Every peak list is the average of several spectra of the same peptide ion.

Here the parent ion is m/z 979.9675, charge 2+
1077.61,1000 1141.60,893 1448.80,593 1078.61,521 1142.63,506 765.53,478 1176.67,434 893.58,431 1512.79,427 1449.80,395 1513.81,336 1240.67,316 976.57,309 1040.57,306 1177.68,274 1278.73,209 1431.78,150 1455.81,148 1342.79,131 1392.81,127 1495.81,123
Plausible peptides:
1. FADIGNTVTM[Oxidation]QSEGGIFR 90%
Modified residues: oxidation on M10 | Molecular formula: C84H131N23O29S | Monoisotopic mass: 1957.9204 Da | Bond coverage: 7 of 17 | Order not shown by the fragments: F1-I4, N6-T7, S12-R18
Assigned peaks: 765.53 is y7; 893.58 is y8; 1040.57 is y9; 1141.60 is y10; 1240.67 is y11; 1455.81 is y13; 1512.79 is y14; 1495.81 is y14-NH3; 1392.81 is b13-H2O; 1142.63 is y10 iso1; 1513.81 is y14 iso1

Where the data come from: Taxon: Zea mays. These are HCD spectra. Fragment masses are of low resolution, good to about 0.5 m/z.